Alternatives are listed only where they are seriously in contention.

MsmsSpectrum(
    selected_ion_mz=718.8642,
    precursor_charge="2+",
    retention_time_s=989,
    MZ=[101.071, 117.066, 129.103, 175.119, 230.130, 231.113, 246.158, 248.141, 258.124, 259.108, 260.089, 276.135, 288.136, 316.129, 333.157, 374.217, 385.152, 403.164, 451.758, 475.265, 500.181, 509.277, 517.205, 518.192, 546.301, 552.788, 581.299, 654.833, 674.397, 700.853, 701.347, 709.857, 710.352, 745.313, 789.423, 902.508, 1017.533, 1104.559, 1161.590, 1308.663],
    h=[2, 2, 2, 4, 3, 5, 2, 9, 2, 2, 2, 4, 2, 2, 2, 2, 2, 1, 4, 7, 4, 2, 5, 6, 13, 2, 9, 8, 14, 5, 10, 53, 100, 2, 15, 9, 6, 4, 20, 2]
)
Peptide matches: {"QFGSDLDKATQAR": "firm"}
Modified residues: none; Precursor mass error: +5.8 ppm; Precursor neutral mass: 1435.714 Da
Fragment ions: a1 101.071; y1 175.119; y2 246.158; a2 248.141; b2-18 258.124; b2-17 259.108; int(GSD) 260.089; b2 276.135; b3-17 316.129; b3 333.157; y3 374.217; b4-17 403.164; y8^2 451.758; y4 475.265; y9^2 509.277; b5-18 517.205; b5-17 518.192; y5 546.301; y10^2 552.788; y11^2 581.299; y12^2 654.833; y6 674.397; prec-18^2 709.857; prec-17^2 710.352; b7-18 745.313; y7 789.423; y8 902.508; y9 1017.533; y10 1104.559; y11 1161.590; y12 1308.663

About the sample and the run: Derived from Desulfofundulus sp. TPOSR. Recorded for this sample: strain: TPOSR (DSM 110707); genome: GCF_011393055.1; material: cells; treatment: lactate (20 mM) as electron donor; time: mid-exponential phase. The proteins had been digested by trypsin. How were the spectra acquired? On Orbitrap Exploris 480, using HCD.